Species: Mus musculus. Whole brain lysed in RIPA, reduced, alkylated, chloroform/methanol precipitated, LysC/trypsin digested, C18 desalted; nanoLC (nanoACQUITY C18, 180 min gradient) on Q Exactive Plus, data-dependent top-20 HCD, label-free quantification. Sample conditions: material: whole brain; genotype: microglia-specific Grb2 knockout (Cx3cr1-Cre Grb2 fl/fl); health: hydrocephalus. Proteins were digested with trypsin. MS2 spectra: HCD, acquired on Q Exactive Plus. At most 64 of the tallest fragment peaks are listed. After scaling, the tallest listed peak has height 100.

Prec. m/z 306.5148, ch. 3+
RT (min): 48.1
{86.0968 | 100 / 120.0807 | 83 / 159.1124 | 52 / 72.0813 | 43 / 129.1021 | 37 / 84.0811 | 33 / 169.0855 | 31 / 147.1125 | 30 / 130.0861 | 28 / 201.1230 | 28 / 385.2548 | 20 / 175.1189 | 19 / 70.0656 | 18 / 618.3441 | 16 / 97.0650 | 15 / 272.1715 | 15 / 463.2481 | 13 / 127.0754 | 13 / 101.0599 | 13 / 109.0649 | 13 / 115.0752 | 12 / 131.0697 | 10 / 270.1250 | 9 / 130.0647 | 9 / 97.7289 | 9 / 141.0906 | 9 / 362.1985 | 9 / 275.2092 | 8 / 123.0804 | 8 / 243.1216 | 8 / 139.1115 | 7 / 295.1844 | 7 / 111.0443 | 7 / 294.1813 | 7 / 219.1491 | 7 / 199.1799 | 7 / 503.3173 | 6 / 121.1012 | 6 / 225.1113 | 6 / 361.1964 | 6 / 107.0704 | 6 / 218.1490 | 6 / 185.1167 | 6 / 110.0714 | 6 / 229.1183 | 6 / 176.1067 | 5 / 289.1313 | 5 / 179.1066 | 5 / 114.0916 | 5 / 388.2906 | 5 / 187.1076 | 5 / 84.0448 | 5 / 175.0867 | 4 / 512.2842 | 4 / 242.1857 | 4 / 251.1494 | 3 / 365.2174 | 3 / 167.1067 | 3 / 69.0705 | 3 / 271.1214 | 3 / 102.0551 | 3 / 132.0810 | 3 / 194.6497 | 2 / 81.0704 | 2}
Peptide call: SVLDDIKK
Confidence in the match: almost certain
Modified residues: none | Elemental formula: C40H72N10O14 | Explained intensity: 42% | Bond coverage: 6 of 7 | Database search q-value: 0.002 | Order not shown by the fragments: S1-V2
Ion assignments: Imm-V (72.0813), Imm-K-17 (84.0811), Imm-L/I (86.0968), y1-18 (129.1021), y1-17 (130.0861), y1 (147.1125), a2 (159.1124), b2 (187.1076), y3^2+ (194.6497), y2 (275.2092), y3 (388.2906), y4 (503.3173), y5 (618.3441)